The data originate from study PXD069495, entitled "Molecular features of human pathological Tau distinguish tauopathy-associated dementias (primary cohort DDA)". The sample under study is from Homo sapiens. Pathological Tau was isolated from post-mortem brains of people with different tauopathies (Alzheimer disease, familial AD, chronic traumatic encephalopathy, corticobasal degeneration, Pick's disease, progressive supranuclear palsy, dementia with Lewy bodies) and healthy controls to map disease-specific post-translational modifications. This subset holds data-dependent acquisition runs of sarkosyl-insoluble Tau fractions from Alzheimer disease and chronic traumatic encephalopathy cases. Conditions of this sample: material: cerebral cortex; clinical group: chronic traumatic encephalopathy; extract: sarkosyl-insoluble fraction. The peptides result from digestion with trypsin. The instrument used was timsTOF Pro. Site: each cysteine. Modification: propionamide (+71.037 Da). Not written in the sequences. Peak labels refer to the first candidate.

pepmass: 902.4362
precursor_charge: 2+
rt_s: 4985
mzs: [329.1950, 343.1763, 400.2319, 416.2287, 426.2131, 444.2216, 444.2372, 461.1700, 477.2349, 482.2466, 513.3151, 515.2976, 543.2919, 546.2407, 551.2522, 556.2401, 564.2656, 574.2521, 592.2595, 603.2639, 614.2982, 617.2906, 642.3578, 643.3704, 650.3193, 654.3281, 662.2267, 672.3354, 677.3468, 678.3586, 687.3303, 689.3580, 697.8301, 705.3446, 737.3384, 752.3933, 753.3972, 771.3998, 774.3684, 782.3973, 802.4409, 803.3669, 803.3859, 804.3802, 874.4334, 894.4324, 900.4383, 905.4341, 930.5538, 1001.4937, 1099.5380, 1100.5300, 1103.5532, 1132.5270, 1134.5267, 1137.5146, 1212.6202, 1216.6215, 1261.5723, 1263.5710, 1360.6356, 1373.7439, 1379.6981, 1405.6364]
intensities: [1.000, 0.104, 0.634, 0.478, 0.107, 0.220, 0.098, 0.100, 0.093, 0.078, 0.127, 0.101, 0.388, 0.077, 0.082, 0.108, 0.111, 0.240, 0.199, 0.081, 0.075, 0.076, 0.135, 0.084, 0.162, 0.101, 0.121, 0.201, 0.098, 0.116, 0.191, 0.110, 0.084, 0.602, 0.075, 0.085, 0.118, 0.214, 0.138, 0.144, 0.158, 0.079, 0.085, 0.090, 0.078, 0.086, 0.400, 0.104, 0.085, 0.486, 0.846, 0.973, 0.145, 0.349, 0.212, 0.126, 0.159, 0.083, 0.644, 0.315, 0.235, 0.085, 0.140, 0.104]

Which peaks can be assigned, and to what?
329.1950 = y3, 400.2319 = y4, 513.3151 = y5, 642.3578 = y6, 771.3998 = y7, 900.4383 = y8, 1001.4937 = y9, 1132.5270 = y10, 1261.5723 = y11, 1360.6356 = y12, 444.2216 = b4, 543.2919 = b5, 672.3354 = b6, 803.3669 = b7, 753.3972 = y7-H2O, 426.2131 = b4-H2O, 654.3281 = b6-H2O, 416.2287 = a4, 515.2976 = a5, 343.1763 = internal GWV, 546.2407 = internal WVEM

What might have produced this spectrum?
SLGWVEMTEEELAPGR
Conf.: secure, 99%
Alternatives: none in contention

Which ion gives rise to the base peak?
The peak at m/z 329.1950 belongs to y3, i.e. the last 3 residues (PGR), charge 1+.